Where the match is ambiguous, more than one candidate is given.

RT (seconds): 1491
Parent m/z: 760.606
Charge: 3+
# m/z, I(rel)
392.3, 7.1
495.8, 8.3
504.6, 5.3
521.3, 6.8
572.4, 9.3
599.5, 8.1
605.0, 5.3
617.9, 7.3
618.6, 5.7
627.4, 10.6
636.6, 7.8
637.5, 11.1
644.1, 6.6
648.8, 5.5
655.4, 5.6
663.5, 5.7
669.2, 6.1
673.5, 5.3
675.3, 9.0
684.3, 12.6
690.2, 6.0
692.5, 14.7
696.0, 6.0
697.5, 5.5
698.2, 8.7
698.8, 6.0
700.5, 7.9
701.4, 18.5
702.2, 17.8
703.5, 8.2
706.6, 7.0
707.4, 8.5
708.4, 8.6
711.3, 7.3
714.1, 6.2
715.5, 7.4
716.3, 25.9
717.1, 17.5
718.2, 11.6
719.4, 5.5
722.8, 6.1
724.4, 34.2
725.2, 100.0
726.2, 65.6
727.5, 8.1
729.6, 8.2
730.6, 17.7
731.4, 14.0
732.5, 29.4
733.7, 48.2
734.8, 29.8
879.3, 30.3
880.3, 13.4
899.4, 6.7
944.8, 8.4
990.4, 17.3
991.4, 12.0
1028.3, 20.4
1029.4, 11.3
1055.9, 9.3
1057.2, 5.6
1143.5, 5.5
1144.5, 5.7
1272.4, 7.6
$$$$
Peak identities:
y4 392.3
y5 521.3
y7 879.3
b8 899.4
b9 1028.3
b10 1143.5
b10²⁺ 572.4
b11 1272.4
b12²⁺ 701.4
b15²⁺ 944.8
y8-H2O 990.4
b12-H2O²⁺ 692.5
y8-H2O M+1 991.4
b9 M+1 1029.4
Call: GLGEHEM(ox)EEDEEDY(ph)ESSAK (confidence 90%)
Modified residues: oxidation on M7 and phosphorylation on Y14
Formula: C88H131N22O45PS
Calculated mass: 2278.8097 Da
Matched intensity: 20%
Cleavages seen: 7 of 18
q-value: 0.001
From protein: Leucyl-cystinyl aminopeptidase (LNPEP, Q9UIQ6)
Residues: 57-75
Measured neutral mass: 2278.796 Da
Order not fixed by the main ion series: G1-E8, D13-Y14, S16-K19

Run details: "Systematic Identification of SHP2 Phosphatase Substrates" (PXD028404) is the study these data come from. Material from Homo sapiens was analysed. Conditions of this sample: strain: HEK293 SHP2 knockout; material: cells; genotype: wild-type SHP2; treatment: EGF; extract: global, PT66 phosphotyrosine antibody and PolyMAC enrichment. The peptides come from proteins digested with trypsin. Instrument and fragmentation method: LTQ Orbitrap Velos, CID. The fragment scans are low resolution (about ±0.5 m/z).